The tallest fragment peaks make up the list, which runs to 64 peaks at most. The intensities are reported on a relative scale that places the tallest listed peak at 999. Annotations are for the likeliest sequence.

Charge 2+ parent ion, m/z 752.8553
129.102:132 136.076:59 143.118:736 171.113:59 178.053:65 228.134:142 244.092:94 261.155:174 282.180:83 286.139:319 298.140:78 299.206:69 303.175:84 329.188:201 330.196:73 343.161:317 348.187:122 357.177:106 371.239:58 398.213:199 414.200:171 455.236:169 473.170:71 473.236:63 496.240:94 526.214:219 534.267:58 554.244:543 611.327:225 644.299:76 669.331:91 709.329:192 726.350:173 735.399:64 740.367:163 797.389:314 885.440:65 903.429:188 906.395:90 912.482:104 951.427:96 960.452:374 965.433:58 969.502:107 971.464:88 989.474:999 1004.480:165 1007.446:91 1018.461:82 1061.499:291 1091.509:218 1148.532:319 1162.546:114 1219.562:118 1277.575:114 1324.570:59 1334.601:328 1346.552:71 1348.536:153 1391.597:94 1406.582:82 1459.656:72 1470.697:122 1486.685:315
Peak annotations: 261.155 -> y2 | 398.213 -> y3 | 669.331 -> y6 | 740.367 -> y7 | 903.429 -> y8 | 1004.480 -> y9 | 1091.509 -> y10 | 1162.546 -> y11 | 1277.575 -> y12 | 1334.601 -> y13 | 171.113 -> b1 | 228.134 -> b2 | 343.161 -> b3 | 414.200 -> b4 | 129.102 -> y1-H2O | 143.118 -> a1 | 244.092 -> internal GDA | 136.076 -> Y immonium
Peptide: [+57.0215]-LGDASTYADGVHNK
Estimated confidence: 0.45
Alternatives: LGDASTYADGVH[+57.0215]NK [0.25]
Neutral mass: 1503.696 Da

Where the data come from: The biological source of the sample is Mus musculus. Proteins were digested with trypsin. Instrument: Q Exactive.